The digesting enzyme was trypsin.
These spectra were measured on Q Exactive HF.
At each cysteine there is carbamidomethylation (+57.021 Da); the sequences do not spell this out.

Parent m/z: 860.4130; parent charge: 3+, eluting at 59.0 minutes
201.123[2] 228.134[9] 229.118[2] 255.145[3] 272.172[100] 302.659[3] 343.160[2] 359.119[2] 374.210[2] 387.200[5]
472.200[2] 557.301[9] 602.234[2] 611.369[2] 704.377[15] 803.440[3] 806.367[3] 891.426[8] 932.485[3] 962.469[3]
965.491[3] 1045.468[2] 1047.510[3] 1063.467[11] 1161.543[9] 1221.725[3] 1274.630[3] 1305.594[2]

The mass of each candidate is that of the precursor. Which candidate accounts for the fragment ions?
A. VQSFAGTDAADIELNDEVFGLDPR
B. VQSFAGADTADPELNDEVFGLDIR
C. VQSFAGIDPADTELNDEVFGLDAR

Candidate A, VQSFAGTDAADIELNDEVFGLDPR. The number of matched b and y ions is 13 for A, 2 for B and 1 for C.

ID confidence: 0.99
Matched peaks: 272.172 y2 | 704.377 y6 | 1063.467 b11 | 557.301 y5 | 228.134 b2 | 1161.543 y10 | 387.200 y3 | 932.485 y8 | 255.145 y2-NH3 | 1274.630 y11 | 803.440 y7 | 1047.510 y9 | 806.367 b8 | 359.119 internal NDE | 1305.594 b13 | 201.123 internal DI-CO | 343.160 internal LND | 1045.468 b11-H2O | 229.118 internal DI | 472.200 internal ELND